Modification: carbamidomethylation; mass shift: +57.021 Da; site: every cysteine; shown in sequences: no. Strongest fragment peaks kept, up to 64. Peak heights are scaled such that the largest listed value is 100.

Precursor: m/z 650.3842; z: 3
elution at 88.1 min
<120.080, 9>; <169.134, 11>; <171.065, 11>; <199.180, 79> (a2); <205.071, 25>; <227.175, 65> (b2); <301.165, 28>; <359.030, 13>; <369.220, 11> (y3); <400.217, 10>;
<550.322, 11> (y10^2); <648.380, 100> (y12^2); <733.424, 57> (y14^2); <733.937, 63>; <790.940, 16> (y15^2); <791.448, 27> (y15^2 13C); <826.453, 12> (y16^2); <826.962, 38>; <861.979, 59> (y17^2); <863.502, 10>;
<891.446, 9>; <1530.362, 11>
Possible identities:
1. LLAADGLPVGAYAVLRPPR (prob. 90%)
Molecular formula: C90H149N25O23; Calculated monoisotopic mass: 1948.1258 Da; Precursor mass error: +2.5 ppm; Explained intensity: 65%; Bonds covered: 7 of 18; Order not shown by the fragments: G6-L7, P8-V9, G10-R16, P17-R19

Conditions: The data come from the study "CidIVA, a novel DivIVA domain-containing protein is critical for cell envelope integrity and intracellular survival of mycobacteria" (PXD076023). Conditions of this sample: organism: Mycobacterium smegmatis; material: cell lysate immunoprecipitate; treatment: anti-FLAG pull-down; time: 12 h growth. Digest: trypsin. Instrument = orbitrap; fragmentation = HCD.